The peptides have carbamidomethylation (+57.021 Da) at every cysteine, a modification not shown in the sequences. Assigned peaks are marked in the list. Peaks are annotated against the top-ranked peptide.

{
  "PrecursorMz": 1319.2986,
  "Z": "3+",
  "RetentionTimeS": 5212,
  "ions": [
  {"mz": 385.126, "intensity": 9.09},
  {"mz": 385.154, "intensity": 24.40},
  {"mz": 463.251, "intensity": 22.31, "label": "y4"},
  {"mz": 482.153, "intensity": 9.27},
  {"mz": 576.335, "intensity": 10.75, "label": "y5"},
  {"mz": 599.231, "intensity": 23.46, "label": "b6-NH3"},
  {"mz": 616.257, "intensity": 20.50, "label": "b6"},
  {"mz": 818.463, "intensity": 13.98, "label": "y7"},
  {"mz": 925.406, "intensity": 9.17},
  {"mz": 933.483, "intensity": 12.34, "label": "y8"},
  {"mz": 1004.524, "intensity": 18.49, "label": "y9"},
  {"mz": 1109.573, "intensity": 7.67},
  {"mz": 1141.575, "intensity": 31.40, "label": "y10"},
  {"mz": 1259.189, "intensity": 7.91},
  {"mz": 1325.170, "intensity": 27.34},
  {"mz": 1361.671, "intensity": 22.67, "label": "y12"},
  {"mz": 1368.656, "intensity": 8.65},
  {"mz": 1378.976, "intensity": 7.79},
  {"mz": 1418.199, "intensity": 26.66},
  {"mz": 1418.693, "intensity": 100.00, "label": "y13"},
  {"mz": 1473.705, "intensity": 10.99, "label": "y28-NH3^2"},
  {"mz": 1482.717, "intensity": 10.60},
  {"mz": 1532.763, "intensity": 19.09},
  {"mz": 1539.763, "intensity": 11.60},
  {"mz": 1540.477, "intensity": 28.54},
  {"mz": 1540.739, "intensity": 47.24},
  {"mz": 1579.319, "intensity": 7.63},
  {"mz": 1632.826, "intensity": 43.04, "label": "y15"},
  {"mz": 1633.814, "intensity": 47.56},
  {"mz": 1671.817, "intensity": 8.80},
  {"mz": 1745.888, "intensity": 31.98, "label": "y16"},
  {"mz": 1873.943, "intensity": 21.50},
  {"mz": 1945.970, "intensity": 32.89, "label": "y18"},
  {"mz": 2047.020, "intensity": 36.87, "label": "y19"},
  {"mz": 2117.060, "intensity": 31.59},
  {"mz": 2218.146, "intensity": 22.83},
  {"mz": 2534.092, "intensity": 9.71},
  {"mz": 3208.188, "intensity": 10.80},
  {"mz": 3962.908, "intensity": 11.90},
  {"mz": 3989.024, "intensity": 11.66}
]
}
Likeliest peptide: GEESNVYTLEGEGTCLVATAEITLGGYHADEILSQTK, very likely, 90%
Mods: only the fixed ones | Molecular formula: C169H267N43O64S | Theoretical neutral mass: 3954.8681 Da | Precursor mass error: +1.5 ppm | Explained intensity: 50% | Cleavages seen: 13 of 36 | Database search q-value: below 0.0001 | Protein: Serine--tRNA ligase (serS, A0A0B7GRK3) | Observed mass: 3954.874 Da

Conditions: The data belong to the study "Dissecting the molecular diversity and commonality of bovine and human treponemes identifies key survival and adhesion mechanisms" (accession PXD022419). Experimental condition: organism: Treponema phagedenis; material: cell pellet. Peptides were produced with trypsin as the protease. Mass spectrometer used: Q Exactive.